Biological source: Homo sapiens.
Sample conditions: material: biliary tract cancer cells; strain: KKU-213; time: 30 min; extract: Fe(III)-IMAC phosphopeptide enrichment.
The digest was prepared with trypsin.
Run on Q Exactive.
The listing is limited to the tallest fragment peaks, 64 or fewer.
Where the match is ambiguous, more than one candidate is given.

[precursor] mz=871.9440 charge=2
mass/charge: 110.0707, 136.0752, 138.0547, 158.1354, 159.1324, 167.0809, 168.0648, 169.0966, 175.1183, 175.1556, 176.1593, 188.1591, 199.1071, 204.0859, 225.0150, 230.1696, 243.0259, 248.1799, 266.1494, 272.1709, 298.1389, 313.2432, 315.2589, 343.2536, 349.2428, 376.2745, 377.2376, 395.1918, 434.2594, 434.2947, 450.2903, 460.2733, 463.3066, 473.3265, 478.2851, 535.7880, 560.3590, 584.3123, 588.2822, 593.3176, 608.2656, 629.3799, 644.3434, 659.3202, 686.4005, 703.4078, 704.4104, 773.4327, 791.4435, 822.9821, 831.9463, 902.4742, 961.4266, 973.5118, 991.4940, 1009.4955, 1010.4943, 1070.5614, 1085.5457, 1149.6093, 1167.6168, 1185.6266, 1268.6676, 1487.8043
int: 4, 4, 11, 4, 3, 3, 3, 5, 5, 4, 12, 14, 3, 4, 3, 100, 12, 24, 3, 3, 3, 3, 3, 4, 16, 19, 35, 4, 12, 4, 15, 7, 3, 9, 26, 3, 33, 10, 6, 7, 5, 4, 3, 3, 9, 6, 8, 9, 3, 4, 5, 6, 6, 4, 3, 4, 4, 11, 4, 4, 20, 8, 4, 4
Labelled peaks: cleaved tag (230.17); b1 (377.24); y3 (560.36); b2 (478.29); y10-H3PO4 (1167.62); y1 (376.27); a1 (349.24); a2 (450.29); y9-H3PO4 (1070.56); y10-H3PO4^2+ (584.31); y5-H3PO4 (686.40); y6-H3PO4 (773.43); b2-H2O (460.27); y7-H3PO4 (902.47); internal PA (169.10); y11-H3PO4 (1268.67); internal PPAE (395.19); y4-H3PO4 (629.38); y8-H3PO4 (973.51); b9-H3PO4 (1085.55); internal PPA (266.15); y2 (463.31); internal TP (199.11); internal PAE (298.14); y9-H3PO4^2+ (535.79)
Candidates, best first: {"[TMT6plex]-FTPPAESGS[Phospho]PSK[TMT6plex]": "fair, 80%", "[TMT6plex]-FTPPAES[Phospho]GSPSK[TMT6plex]": "speculative, 15%"}
The peaks do not settle the modification site.
Organism: Homo sapiens
Observed mass: 1741.873 Da